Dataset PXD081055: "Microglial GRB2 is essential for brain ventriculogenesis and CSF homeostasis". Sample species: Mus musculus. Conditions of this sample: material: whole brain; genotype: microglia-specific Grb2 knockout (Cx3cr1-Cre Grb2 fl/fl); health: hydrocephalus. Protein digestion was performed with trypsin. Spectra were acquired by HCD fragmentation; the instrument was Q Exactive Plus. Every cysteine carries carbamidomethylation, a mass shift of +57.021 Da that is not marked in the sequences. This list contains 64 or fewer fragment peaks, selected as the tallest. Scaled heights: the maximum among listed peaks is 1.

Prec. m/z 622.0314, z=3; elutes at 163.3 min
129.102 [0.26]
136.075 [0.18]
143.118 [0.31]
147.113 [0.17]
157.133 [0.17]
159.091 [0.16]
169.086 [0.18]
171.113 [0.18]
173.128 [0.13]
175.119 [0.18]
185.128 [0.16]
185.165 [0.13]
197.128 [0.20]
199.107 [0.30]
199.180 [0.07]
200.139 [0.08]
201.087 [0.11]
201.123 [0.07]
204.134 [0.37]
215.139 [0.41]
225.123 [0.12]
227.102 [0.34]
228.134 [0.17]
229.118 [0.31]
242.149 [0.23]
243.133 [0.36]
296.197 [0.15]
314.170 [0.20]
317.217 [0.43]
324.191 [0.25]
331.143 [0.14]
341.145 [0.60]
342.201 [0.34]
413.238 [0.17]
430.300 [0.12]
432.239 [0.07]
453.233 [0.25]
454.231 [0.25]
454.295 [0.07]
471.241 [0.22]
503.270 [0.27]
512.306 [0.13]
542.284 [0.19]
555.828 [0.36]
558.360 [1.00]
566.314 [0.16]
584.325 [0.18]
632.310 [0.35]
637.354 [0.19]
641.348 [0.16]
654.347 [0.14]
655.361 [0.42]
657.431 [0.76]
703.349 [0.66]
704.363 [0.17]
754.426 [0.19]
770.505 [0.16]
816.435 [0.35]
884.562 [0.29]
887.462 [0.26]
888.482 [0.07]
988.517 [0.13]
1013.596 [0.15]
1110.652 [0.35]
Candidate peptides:
1) ELVEIAVPENLVGAILGK (99%)
Calculated mass: 1863.0717 Da
Source protein: RNA-binding protein Nova-2 (Nova2, A0A1W2P872)
Protein's organism: Mus musculus
Observed mass: 1863.072 Da
Stretches of unproven order: E1-L2, G13-A14
Peak assignments: 129.102 is y1-18 | 143.118 is int(AV-28) | 147.113 is y1 | 157.133 is int(IA-28) | 171.113 is int(AV) | 185.128 is int(IA) | 197.128 is int(VP) | 199.107 is int(PE-28) | 200.139 is int(NL-28) | 201.123 is int(VE-28) | 204.134 is y2 | 215.139 is a2 | 225.123 is b2-18 | 227.102 is int(PE) | 228.134 is int(NL) | 229.118 is int(VE) | 242.149 is int(GAI) | 243.133 is b2 | 314.170 is int(EIA) | 317.217 is y3 | 324.191 is b3-18 | 341.145 is int(PEN) | 342.201 is b3 | 413.238 is int(VEIA) | 430.300 is y4 | 453.233 is b4-18 | 454.231 is int(PENL) | 471.241 is b4 | 555.828 is y11^2+ | 558.360 is y6 | 566.314 is b5-18 | 584.325 is b5 | 637.354 is b6-18 | 655.361 is b6 | 657.431 is y7 | 754.426 is b7 | 770.505 is y8 | 884.562 is y9 | 1013.596 is y10 | 1110.652 is y11